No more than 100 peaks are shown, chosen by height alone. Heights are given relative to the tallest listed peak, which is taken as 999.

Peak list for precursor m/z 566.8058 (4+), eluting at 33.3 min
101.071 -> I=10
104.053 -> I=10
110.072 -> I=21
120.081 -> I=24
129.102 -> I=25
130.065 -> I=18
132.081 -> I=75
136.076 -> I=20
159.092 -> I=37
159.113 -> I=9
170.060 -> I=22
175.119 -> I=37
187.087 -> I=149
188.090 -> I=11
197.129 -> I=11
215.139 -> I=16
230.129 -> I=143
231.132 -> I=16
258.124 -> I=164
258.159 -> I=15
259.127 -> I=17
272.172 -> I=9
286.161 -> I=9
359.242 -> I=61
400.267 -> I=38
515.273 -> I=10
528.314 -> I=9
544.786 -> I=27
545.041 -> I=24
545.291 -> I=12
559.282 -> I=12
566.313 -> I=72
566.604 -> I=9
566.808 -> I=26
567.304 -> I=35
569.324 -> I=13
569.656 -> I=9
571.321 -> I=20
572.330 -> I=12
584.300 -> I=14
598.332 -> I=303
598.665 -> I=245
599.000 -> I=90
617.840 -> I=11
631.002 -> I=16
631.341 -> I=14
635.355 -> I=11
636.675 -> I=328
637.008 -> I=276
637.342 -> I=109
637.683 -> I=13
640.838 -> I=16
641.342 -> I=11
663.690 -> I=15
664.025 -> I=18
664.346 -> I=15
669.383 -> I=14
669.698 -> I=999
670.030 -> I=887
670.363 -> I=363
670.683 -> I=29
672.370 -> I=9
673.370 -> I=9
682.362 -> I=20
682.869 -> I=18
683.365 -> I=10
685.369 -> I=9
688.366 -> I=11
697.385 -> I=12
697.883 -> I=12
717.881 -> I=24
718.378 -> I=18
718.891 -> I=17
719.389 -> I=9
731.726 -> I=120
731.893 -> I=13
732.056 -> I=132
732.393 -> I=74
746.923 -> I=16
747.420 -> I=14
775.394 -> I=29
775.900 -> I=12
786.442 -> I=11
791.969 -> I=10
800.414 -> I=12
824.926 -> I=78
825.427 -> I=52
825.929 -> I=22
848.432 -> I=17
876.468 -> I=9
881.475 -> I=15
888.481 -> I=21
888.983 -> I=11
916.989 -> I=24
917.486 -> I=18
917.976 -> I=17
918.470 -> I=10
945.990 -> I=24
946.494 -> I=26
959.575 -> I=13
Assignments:
175.119,y1 +R
359.242,y3 +LA
571.321,y5 +PD
286.161,y5++
685.369,y6 +N
848.432,y7 +Y
584.300,y9++ +YR
640.838,y10++ +L
697.385,y11++ +L
746.923,y12++ +V
569.324,y14+++ +GR
598.332,y15+++ +S
636.675,y16+++ +D
669.698,y17+++ +V
731.726,y18+++ +W
258.124,b2 +AW
888.481,y15-NH3++
945.990,y16-NH3++
230.129,a2
566.808,precursor++++
136.076,imm. Y
159.092,imm. W
231.132,a2 isotope
259.127,b2 isotope
569.656,y14+++ isotope
598.665,y15+++ isotope
599.000,y15+++ 2nd isotope
637.008,y16+++ isotope
637.342,y16+++ 2nd isotope
641.342,y10++ isotope
670.030,y17+++ isotope
670.363,y17+++ 2nd isotope
697.883,y11++ isotope
732.056,y18+++ isotope
732.393,y18+++ 2nd isotope
747.420,y12++ isotope
888.983,y15-NH3++ isotope
946.494,y16-NH3++ isotope
Putative IDs:
1) AWVDSGRVLLYRYNPDLAR (confidence 99%)
Calculated monoisotopic mass: 2263.1862 Da; Precursor mass error: +3.5 ppm; Explained intensity: 78%; Backbone bonds with an ion: 14 of 18; Neutral mass: 2263.194 Da; Order not fixed by the main ion series: G6-R7, Y11-R12, P15-D16, L17-A18

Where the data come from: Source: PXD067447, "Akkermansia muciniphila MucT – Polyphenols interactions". Organism(s): Akkermansia muciniphila ATCC BAA-835. The sample: strain: MucT (ATCC BAA-835); material: cells; medium: basal medium; treatment: vehicle control; time: 21 h. Proteins were proteolysed with trypsin. Peptides were fragmented with HCD and the spectra were recorded on Orbitrap Exploris 480.